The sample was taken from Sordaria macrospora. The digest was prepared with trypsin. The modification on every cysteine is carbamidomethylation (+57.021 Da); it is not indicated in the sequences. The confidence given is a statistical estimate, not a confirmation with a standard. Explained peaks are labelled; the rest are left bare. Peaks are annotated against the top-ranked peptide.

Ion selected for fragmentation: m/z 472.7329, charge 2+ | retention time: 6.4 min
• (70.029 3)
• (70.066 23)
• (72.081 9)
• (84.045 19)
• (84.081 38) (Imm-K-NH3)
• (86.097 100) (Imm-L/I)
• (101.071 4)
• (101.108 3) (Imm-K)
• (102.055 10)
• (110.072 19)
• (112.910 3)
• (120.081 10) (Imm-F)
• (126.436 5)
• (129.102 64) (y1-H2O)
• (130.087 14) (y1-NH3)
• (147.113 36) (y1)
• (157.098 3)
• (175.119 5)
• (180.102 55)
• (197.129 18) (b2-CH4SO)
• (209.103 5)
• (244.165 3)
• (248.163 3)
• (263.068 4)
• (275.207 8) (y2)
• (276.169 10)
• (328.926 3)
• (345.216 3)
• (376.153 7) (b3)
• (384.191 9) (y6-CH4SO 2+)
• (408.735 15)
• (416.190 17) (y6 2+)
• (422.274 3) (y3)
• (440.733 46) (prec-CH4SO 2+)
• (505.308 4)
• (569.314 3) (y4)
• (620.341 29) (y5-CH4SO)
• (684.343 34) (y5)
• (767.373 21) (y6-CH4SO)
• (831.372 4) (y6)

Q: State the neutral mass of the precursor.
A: 943.451 Da, calculated as (m/z − 1.00728) × 2.

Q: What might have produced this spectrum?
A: LM[Oxidation]DM[Oxidation]FKK
ID confidence: high, 99%

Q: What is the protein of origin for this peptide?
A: Hemerythrin-like domain-containing protein (SMACR_07679, A0A8S8ZVJ3), residues 217 to 223.

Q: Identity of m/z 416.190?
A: Ion y6 2+ is the peak at m/z 416.190: the last 6 residues (MDMFKK), charge 2+.

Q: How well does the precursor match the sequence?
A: The expected m/z is 472.7326, making the error +0.6 ppm.